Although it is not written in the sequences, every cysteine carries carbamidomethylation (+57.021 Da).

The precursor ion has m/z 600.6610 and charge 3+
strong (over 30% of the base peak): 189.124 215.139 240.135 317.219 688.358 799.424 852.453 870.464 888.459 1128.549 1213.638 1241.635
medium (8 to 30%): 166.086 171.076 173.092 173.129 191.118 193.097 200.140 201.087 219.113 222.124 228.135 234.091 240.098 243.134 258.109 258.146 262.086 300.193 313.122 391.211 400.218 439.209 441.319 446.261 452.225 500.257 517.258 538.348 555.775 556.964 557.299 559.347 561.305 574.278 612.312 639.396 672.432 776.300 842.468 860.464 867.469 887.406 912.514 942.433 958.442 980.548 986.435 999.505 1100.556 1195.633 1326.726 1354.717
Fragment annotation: 189.124 is y2 | 317.219 is y3 | 446.261 is y4 | 559.347 is y5 | 672.432 is y6 | 262.086 is b2 | 517.258 is b4 | 574.278 is b5 | 799.424 is b7 | 400.218 is b7++ | 870.464 is b8 | 999.505 is b9 | 500.257 is b9++ | 1128.549 is b10 | 1241.635 is b11 | 1354.717 is b12 | 300.193 is y3-NH3 | 912.514 is y8-H2O | 391.211 is b7-H2O++ | 852.453 is b8-H2O | 555.775 is b10-H2O++ | 612.312 is b11-H2O++ | 234.091 is a2 | 842.468 is a8 | 1100.556 is a10 | 1213.638 is a11 | 1326.726 is a12 | 173.092 is internal-AE-CO | 200.140 is internal-KA | 201.087 is internal-AE | 215.139 is internal-EI-CO | 240.135 is internal-EK-H2O | 243.134 is internal-EI | 258.146 is internal-EK
Hits:
* CTVRGPKAEEILEKGL, 0.99
Modified residues: only the fixed ones | Formula: C77H134N22O25S | Theoretical neutral mass: 1798.9611 Da | Precursor mass error: +0.0 ppm | Share of listed intensity explained: 64% | Bond coverage: 11 of 15 | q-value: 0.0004 | Termini: one end was not made by the enzyme

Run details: The sample is from Caenorhabditis elegans. Experimental condition: strain: syp-4::ha(ie29); gfp::cosa-1(meIs8); genotype: HA-tagged SYP-4, GFP-tagged COSA-1; material: meiotic nuclei from germline; time: young adult (48 hours after L1); medium: peptone-enriched nematode growth medium with E. coli OP50; treatment: bait: anti-HA antibody (SYP-4::HA); extract: anti-HA immunoprecipitation, in-gel digestion. The digest was prepared with chymotrypsin.